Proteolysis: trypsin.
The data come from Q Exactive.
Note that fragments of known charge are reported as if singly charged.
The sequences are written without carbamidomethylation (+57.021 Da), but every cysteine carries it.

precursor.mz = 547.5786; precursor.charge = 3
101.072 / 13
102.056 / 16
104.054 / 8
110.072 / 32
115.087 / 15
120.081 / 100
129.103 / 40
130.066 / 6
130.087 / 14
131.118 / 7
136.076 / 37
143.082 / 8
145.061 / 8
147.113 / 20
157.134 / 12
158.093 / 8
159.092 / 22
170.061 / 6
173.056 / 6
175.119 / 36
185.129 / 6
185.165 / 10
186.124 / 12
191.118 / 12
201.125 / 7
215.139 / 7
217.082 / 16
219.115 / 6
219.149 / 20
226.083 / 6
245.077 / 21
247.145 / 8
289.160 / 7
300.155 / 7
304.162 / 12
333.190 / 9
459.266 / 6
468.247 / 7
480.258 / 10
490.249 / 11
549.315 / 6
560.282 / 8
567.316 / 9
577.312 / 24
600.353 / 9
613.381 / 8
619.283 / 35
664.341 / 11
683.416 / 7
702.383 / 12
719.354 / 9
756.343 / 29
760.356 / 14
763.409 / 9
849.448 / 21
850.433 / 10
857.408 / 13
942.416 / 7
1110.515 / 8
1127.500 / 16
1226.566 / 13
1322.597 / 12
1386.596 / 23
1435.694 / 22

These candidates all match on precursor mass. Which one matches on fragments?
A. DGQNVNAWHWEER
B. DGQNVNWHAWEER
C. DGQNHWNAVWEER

Best fit: A

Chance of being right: 99%
Peak labels: 101.072 = Q immonium, 102.056 = E immonium, 110.072 = H immonium, 145.061 = a2, 158.093 = y1-NH3, 159.092 = W immonium, 173.056 = b2, 175.119 = y1, 304.162 = y2, 619.283 = y4, 756.343 = y5, 942.416 = y6, 1127.500 = y8, 1226.566 = y9, 1322.597 = y10-H2O